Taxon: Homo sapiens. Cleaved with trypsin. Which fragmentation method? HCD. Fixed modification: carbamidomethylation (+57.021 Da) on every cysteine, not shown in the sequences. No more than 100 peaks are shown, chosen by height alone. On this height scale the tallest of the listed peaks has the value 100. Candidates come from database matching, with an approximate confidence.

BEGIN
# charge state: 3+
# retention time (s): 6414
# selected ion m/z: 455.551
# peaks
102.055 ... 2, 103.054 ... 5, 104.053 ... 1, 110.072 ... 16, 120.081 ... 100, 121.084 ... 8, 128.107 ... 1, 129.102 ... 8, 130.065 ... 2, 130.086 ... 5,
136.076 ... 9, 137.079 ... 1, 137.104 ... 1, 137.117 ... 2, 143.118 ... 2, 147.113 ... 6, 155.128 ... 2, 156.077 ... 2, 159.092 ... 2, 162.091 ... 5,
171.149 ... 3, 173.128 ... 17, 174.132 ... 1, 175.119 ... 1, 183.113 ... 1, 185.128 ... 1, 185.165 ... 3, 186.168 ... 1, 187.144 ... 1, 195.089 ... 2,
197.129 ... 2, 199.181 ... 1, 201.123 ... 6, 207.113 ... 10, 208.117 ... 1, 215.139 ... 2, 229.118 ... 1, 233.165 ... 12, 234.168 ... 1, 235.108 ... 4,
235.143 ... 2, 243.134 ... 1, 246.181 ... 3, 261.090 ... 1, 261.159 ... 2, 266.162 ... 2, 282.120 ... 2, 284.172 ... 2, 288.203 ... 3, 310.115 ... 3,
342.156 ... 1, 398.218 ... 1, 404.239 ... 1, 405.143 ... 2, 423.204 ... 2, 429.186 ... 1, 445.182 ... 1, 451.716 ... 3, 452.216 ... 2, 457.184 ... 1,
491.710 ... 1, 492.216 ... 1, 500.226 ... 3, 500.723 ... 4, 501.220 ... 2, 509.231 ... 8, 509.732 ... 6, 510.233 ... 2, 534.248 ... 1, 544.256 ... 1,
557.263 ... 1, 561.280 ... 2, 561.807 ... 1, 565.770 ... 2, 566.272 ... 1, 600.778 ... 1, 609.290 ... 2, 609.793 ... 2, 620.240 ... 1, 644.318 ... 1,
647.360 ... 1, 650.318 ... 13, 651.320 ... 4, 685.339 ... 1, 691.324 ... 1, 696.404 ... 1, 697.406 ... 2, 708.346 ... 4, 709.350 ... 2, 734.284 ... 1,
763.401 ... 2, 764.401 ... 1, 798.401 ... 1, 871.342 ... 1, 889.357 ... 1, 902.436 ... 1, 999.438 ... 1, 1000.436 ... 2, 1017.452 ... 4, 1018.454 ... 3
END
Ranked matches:
#1 FSIN[Deamidated]GHFYNHK (confident)
Modified residues: deamidation on N4 | Monoisotopic mass: 1363.6309 Da | Neutral mass: 1363.631 Da
Peak labels: 110.07: imm(H), 120.08: imm(F), 121.08: imm(F) 13C, 129.10: y1-H2O, 130.09: y1-NH3, 136.08: imm(Y), 137.08: imm(Y) 13C, 147.11: y1, 173.13: int SI-CO, 174.13: int SI-CO 13C, 183.11: int SI-H2O, 195.09: int GH, 201.12: int SI, 207.11: a2, 208.12: a2 13C, 229.12: int IN[Deamidated], 235.11: b2, 266.16: y2-H2O, 284.17: y2, 310.12: int N[Deamidated]GH, 342.16: int GHF, 398.22: y3, 423.20: y6++, 451.72: y7++, 452.22: y7++ 13C, 457.18: int N[Deamidated]GHF, 509.23: y8++, 509.73: y8++ 13C, 510.23: y8++ 13C2, 544.26: y4-NH3, 557.26: y9-NH3++, 561.28: y4, 565.77: y9++, 566.27: y9++ 13C, 600.78: y10-NH3++, 609.29: y10++, 609.79: y10++ 13C, 691.32: y5-NH3, 708.35: y5, 709.35: y5 13C, 1000.44: y8-NH3, 1017.45: y8, 1018.45: y8 13C